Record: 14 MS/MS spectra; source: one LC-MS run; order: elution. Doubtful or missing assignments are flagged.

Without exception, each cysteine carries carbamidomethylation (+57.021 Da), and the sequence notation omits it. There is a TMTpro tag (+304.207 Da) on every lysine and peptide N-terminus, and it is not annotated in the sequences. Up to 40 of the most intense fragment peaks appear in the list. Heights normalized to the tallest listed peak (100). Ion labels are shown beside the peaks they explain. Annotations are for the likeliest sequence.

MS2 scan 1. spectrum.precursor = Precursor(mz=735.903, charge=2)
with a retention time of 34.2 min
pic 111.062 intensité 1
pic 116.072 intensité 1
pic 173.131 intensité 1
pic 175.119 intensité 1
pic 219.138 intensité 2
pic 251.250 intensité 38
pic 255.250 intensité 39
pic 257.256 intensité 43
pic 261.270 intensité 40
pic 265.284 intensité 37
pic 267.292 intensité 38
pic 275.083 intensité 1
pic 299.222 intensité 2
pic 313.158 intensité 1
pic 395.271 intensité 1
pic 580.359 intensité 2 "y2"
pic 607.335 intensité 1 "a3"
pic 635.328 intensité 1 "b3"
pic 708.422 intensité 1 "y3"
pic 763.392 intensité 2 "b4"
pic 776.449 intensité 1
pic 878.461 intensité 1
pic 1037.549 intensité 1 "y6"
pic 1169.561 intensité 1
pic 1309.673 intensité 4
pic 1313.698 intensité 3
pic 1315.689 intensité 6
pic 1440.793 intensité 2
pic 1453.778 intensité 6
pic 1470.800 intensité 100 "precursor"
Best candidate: ENSQQEK (prob. 0.90)
Mods: only the fixed ones; Calculated mass: 1469.7971 Da; Bonds covered: 4 of 6; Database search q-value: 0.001; Residues whose order the peaks leave open: N2-S3, E6-K7

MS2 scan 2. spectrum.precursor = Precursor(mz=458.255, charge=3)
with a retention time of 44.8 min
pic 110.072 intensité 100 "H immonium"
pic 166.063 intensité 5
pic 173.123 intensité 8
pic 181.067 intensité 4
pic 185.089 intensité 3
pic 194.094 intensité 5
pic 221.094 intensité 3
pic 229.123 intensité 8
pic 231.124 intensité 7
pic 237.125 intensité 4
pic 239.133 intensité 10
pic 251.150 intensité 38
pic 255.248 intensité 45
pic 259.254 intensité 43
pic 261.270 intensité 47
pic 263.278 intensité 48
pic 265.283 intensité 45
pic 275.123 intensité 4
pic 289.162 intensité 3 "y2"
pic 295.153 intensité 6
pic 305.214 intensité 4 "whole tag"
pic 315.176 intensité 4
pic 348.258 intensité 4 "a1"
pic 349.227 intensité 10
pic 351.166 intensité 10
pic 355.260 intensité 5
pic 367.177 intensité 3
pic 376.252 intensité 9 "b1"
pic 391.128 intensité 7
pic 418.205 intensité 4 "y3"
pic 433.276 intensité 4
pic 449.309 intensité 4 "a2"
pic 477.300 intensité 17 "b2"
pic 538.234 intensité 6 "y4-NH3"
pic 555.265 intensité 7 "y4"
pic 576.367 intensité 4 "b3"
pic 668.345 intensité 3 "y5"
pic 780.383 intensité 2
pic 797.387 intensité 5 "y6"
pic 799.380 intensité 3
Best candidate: ATVELHENR (prob. 0.99)
Mods: only the fixed ones; Calculated mass: 1371.7431 Da; Bonds covered: 7 of 8; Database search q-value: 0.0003; Residues whose order the peaks leave open: N8-R9

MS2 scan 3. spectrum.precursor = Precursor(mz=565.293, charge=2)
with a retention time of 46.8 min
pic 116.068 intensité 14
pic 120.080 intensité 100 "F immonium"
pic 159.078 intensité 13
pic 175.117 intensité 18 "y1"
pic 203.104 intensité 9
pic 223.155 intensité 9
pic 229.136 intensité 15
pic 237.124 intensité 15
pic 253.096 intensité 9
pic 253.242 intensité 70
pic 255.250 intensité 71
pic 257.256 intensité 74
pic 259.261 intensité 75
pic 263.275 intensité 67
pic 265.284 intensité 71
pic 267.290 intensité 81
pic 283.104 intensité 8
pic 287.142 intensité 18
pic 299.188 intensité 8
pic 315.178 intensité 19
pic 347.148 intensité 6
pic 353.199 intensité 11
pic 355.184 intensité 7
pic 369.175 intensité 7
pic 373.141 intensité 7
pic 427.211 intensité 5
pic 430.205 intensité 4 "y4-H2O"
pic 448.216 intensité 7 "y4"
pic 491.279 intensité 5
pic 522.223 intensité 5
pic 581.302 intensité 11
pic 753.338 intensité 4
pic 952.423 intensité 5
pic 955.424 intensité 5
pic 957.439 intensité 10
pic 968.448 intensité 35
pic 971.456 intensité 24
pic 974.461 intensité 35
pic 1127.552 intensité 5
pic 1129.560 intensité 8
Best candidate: FTESGER (prob. 0.90)
Mods: only the fixed ones; Calculated mass: 1128.5736 Da; Bonds covered: 2 of 6; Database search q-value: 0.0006; Residues whose order the peaks leave open: F1-E3, S4-E6

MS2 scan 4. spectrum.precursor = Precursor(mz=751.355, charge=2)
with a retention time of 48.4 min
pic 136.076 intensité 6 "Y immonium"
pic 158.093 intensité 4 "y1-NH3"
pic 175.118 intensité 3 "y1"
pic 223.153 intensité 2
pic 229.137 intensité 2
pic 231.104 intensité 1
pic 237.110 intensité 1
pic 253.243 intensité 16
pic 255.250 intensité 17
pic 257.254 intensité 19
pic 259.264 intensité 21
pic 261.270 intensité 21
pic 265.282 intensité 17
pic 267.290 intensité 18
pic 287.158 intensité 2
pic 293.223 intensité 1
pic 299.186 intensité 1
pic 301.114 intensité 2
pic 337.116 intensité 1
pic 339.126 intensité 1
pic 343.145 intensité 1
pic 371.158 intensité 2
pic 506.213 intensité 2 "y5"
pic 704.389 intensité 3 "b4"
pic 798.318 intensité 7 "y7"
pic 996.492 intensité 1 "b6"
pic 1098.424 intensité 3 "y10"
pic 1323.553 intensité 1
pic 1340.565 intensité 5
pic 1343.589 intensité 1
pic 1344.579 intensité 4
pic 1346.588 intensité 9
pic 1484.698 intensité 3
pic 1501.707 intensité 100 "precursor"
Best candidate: VGQDYEGGGCR (prob. 0.90)
Mods: only the fixed ones; Calculated mass: 1500.6952 Da; Bonds covered: 4 of 10; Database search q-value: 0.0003; Residues whose order the peaks leave open: G2-D4, Y5-E6, G7-C10

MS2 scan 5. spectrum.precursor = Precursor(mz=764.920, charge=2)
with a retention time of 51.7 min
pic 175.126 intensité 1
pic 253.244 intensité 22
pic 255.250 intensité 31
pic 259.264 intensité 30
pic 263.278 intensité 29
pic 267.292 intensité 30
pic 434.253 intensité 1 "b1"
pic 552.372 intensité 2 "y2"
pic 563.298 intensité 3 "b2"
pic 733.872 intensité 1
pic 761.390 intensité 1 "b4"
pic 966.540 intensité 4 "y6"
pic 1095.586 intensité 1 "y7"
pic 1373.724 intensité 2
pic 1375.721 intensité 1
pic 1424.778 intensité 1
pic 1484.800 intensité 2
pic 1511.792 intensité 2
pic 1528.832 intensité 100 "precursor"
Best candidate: EEPTSETK (prob. 0.90)
Mods: only the fixed ones; Calculated mass: 1527.8277 Da; Bonds covered: 4 of 7; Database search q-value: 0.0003; Residues whose order the peaks leave open: P3-T4, S5-E6, T7-K8

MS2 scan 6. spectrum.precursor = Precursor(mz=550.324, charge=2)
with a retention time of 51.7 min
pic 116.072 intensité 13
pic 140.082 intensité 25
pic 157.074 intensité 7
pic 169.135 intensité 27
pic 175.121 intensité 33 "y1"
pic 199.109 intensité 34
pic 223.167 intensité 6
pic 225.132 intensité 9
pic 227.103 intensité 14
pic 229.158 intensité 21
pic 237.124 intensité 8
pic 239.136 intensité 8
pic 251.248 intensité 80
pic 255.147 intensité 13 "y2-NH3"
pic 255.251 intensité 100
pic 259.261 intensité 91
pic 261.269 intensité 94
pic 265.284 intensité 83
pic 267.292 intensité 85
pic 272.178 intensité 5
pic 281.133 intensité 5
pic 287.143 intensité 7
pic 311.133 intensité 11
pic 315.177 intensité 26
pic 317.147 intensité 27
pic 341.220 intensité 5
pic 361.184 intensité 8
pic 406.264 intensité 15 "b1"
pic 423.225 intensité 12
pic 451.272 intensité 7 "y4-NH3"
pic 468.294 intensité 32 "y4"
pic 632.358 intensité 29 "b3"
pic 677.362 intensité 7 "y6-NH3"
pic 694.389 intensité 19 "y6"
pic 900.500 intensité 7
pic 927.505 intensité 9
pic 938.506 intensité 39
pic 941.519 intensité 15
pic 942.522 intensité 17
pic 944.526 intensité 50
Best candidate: TPEPVPR (prob. 0.90)
Mods: only the fixed ones; Calculated mass: 1098.6358 Da; Bonds covered: 3 of 6; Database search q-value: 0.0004; Residues whose order the peaks leave open: P2-E3, P4-P6

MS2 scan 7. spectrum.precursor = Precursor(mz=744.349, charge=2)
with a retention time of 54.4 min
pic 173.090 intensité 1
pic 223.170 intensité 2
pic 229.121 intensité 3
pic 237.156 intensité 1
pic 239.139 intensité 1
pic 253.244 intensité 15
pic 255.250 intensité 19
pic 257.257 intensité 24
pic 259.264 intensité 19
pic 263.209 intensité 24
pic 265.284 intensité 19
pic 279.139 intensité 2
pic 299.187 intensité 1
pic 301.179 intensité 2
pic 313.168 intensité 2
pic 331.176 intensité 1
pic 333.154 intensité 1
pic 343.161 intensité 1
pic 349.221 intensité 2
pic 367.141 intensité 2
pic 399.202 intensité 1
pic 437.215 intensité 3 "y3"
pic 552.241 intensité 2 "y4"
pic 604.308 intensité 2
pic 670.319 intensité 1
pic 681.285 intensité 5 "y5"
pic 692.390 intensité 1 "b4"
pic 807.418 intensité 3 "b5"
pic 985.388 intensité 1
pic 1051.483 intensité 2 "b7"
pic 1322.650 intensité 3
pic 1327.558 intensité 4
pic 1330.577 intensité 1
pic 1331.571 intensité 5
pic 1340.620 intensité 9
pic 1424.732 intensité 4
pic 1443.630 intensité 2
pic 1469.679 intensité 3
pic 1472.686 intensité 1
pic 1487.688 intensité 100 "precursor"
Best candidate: AQTSDEDRDF (prob. 0.90)
Mods: only the fixed ones; Calculated mass: 1486.6861 Da; Bonds covered: 4 of 9; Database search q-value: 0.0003; Residues whose order the peaks leave open: A1-S4, R8-F10

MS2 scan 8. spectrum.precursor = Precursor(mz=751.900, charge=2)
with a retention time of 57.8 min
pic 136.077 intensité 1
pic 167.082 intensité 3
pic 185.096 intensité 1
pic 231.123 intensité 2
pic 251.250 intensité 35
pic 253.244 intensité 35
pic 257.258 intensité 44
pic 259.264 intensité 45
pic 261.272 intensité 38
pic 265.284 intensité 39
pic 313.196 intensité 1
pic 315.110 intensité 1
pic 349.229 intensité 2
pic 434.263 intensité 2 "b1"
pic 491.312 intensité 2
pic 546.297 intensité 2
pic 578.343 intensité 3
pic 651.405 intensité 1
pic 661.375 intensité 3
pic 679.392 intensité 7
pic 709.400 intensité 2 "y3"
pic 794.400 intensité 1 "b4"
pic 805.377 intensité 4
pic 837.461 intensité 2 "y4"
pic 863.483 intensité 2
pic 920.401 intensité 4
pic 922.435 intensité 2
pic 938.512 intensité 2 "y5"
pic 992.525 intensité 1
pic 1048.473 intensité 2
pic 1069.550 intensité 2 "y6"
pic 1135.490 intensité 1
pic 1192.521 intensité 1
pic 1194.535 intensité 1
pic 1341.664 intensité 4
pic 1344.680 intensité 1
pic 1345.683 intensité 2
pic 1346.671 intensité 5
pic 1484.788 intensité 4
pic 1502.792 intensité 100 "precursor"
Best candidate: EMTQEEK (prob. 0.90)
Mods: only the fixed ones; Calculated mass: 1501.7943 Da; Bonds covered: 4 of 6; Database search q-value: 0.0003; Residues whose order the peaks leave open: E5-K7
Looks chimeric with: SVSTPSEAGSQDSGDGAVGSR [z=3] - b2 491.312, y6 546.297, b3 578.343, b4 679.392, y9 805.377, b6 863.483, y10 920.401, b7 992.525, y12 1135.490, y13 1192.521

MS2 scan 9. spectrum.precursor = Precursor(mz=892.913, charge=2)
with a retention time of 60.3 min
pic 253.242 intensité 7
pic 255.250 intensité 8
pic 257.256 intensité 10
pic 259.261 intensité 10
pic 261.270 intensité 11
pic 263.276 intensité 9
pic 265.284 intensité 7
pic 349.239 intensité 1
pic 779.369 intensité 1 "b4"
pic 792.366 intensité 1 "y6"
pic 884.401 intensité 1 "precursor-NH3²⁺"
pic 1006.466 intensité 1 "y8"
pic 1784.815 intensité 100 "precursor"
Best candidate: ACQDVDECQLSR (prob. 0.60) / other (prob. 0.40)

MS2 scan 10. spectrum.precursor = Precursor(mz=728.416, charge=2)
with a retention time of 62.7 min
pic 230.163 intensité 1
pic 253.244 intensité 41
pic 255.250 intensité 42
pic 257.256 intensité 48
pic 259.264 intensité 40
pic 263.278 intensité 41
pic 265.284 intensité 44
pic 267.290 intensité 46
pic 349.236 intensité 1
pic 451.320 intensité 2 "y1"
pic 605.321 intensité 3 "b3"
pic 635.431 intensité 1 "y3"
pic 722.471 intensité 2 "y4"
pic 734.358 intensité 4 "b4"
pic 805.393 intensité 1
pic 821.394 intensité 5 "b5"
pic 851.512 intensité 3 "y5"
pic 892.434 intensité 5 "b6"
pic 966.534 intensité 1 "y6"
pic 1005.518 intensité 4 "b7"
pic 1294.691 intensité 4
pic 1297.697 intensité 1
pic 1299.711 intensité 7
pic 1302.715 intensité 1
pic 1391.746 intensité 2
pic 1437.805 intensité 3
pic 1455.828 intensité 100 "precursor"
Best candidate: GQDESALK (prob. 0.90)
Mods: only the fixed ones; Calculated mass: 1454.8226 Da; Bonds covered: 6 of 7; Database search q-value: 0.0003; Residues whose order the peaks leave open: G1-Q2

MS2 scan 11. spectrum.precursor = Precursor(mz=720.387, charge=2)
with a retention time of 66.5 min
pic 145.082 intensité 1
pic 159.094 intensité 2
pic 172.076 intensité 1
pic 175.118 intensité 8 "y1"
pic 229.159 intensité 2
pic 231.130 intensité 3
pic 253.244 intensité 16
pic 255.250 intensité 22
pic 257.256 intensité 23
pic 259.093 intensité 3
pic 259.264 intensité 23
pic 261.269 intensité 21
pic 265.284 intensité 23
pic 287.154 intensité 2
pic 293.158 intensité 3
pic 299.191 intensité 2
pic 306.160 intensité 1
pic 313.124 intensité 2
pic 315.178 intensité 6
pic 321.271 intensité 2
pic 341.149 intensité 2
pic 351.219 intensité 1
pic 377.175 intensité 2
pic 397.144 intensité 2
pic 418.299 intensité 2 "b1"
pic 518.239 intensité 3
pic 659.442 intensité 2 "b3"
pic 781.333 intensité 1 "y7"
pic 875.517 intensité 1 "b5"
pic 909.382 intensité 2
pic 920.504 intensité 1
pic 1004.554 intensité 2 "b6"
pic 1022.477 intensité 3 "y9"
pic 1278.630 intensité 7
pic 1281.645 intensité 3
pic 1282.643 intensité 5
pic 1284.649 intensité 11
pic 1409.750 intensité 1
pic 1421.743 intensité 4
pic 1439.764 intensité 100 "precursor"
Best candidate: LLQSEESSSR (prob. 0.90)
Mods: only the fixed ones; Calculated mass: 1438.7588 Da; Bonds covered: 5 of 9; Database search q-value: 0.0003; Residues whose order the peaks leave open: L2-Q3, S4-E5

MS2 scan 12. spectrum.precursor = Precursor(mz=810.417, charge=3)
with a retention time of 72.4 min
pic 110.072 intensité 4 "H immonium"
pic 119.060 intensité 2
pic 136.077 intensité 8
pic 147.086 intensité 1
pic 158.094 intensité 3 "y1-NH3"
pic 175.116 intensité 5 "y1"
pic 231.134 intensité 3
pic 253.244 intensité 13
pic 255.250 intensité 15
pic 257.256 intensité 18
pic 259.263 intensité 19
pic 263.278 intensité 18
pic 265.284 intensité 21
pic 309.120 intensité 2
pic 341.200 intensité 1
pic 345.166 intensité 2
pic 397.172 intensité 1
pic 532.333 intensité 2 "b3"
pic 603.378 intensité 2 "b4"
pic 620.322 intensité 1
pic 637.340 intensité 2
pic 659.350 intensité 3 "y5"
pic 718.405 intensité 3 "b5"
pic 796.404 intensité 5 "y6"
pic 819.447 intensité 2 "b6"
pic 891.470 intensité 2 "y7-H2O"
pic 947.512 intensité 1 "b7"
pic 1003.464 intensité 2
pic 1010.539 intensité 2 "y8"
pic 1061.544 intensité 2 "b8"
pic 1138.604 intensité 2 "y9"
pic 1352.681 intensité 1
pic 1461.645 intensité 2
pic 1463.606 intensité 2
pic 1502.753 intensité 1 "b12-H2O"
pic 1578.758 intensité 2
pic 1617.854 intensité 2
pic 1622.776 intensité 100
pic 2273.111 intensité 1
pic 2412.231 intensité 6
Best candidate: GAVADTQNTEQTLHQVQER (prob. 0.90)
Mods: only the fixed ones; Calculated mass: 2428.2267 Da; Bonds covered: 11 of 18; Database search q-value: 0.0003; Residues whose order the peaks leave open: G1-V3, T9-E10, T12-L13, Q15-E18

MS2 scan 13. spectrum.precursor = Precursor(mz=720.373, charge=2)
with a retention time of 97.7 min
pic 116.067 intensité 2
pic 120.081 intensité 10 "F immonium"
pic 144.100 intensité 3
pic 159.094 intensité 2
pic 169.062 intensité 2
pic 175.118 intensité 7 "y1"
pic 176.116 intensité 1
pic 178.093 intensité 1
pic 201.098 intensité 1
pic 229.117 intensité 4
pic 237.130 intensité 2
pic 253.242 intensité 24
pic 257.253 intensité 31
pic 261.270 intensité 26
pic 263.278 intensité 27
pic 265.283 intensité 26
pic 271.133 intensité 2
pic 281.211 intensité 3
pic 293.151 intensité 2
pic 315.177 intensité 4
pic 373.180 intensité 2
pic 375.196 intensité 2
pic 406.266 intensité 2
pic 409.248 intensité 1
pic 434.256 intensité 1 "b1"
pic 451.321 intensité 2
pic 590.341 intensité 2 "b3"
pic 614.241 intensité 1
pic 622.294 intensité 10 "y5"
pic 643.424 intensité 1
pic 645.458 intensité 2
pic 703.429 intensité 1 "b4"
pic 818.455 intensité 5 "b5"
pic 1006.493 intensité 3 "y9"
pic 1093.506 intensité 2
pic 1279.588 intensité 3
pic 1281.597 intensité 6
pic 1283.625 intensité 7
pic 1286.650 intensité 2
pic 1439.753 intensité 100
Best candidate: EGVLDFNADR (prob. 0.90)
Mods: only the fixed ones; Calculated mass: 1438.7377 Da; Bonds covered: 5 of 9; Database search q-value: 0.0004; Residues whose order the peaks leave open: G2-V3, F6-D9

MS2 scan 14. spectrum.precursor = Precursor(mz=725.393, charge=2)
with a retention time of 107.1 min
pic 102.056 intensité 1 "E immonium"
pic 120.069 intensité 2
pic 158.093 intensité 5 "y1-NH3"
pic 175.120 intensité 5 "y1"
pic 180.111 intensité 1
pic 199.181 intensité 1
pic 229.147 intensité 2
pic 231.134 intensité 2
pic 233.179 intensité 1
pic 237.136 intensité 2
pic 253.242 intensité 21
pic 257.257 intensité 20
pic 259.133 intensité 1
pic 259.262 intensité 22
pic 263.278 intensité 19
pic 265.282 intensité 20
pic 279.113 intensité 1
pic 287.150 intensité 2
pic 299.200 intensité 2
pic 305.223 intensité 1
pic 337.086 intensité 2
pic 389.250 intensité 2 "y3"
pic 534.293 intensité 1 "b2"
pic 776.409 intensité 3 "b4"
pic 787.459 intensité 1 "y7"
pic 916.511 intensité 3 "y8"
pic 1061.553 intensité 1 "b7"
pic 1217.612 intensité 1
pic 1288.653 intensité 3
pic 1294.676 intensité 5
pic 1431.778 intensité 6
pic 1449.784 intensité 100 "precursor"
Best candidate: NDELLGDLTR (prob. 0.90)
Mods: only the fixed ones; Calculated mass: 1448.7796 Da; Bonds covered: 5 of 9; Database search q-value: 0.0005; Residues whose order the peaks leave open: N1-D2, L5-D7, L8-T9

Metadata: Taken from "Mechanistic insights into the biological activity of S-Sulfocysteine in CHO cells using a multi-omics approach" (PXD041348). Sample: Cricetulus griseus. The sample: run type: fraction series; strain: CHO-K1 GS; material: cells; extract: tryptic peptides, high pH reversed-phase fraction; fraction: fraction 1. Proteins were digested with trypsin. The peptides were measured on timsTOF Pro.